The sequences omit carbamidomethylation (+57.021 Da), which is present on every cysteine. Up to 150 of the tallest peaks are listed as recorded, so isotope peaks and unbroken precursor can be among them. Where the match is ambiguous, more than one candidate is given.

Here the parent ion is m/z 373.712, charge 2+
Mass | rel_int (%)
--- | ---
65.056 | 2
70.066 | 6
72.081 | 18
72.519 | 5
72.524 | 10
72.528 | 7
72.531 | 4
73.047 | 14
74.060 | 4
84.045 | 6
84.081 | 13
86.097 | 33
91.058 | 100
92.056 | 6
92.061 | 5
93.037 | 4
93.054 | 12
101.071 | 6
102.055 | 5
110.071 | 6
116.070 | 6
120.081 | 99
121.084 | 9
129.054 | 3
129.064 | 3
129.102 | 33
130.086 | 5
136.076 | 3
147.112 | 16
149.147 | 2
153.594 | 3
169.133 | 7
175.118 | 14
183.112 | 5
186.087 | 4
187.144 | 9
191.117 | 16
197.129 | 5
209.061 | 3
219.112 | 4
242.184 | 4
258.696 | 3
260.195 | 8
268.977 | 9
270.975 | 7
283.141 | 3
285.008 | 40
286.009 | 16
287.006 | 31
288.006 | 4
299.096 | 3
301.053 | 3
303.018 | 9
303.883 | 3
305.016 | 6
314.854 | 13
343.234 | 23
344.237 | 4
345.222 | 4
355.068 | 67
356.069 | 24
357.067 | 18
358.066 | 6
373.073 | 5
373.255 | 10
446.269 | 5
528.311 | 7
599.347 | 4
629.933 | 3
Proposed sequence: FAGQPVK
Confidence: firm
Mods: none | Molecular formula: C35H55N9O9 | Share of listed intensity explained: 32% | Cleavages seen: 4 of 6 | Organism: Nitrospira moscoviensis
Identified fragments:
imm F: 120.081
y1-H2O: 129.102
y3: 343.234
imm V: 72.081
a2: 191.117
y1: 147.112
imm K-NH3: 84.081
imm F iso1: 121.084
y5: 528.311
imm Q: 101.071
imm P: 70.066
imm Q-NH3: 84.045
y1-NH3: 130.086
y6: 599.347
b2: 219.112
y3 iso1: 344.237
internal GQP: 283.141

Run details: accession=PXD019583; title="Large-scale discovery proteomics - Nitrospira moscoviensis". The material is from Nitrospira moscoviensis. Sample details: run type: fraction series; strain: M-1; genome: NZ_CP011801.1; material: cells; medium: NOB mineral salts medium with nitrite; setting: membrane bioreactor, steady state; extract: soluble protein fraction, high pH reversed-phase fractionated; fraction: high pH fraction 8. The digest was prepared with trypsin. Run on Q Exactive.